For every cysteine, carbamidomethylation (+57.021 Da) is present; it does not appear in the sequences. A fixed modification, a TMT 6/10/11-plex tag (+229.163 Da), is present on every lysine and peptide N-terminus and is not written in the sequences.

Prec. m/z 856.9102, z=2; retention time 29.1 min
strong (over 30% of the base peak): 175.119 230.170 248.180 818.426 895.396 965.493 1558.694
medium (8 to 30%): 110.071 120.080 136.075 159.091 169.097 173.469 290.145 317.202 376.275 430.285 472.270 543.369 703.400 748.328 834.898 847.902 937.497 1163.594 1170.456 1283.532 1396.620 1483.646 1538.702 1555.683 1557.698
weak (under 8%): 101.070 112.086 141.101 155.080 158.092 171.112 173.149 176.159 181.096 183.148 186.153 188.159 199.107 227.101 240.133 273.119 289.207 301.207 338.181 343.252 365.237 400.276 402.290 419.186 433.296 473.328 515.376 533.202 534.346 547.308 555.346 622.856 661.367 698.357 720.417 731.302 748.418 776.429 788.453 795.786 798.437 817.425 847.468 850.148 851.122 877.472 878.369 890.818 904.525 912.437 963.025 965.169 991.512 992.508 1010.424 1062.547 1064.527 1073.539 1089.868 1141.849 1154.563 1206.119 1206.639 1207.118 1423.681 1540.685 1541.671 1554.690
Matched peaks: b5 at 818.426; y7 at 895.396; intact tag at 230.170; y1 at 175.119; b6 at 965.493; b2 at 430.285; y2 at 290.145; b1 at 317.202; b3 at 543.369; immonium F at 120.080; prec-H2O 2+ at 847.902; y10 at 1283.532; y9 at 1170.456; y6 at 748.328; y11 at 1396.620; b8 at 1163.594; a6 at 937.497; b11 at 1538.702; b4 at 703.400; a2 at 402.290; y8 at 1010.424; b10 at 1423.681; int(PT) at 199.107; y6-NH3 at 731.302; a1 at 289.207; y4-NH3 at 533.202; y1-NH3 at 158.092; y3 at 419.186; y2-NH3 at 273.119; int(PT-CO) at 171.112; a3 at 515.376; int(PT-H2O) at 181.096; immonium R-NH3 at 112.086; b7 at 1062.547; y7-NH3 at 878.369
Top candidate: SLLCDFPTMEDR
Confidence in the match: confident
Formula: C70[13C]4H118N17[15N]O24S2
Explained intensity: 58%
Cleavages seen: 11 of 11
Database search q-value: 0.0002
From protein: Peroxisomal ATPase PEX1 (CTHT_0057230, G0SCH3)
Protein's organism: Chaetomium thermophilum
Precursor neutral mass: 1711.806 Da

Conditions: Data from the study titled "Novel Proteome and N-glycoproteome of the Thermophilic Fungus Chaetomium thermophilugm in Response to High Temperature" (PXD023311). This one is from Thermochaetoides thermophila. Recorded for this sample: strain: CGMCC 3.17990; material: mycelium; medium: CCM medium; time: 3 days growth; temperature: 30, 50 and 55 °C mixed in one TMT set; fraction: 14. Digested with trypsin. The instrument was Q Exactive Plus, and the fragmentation method was HCD.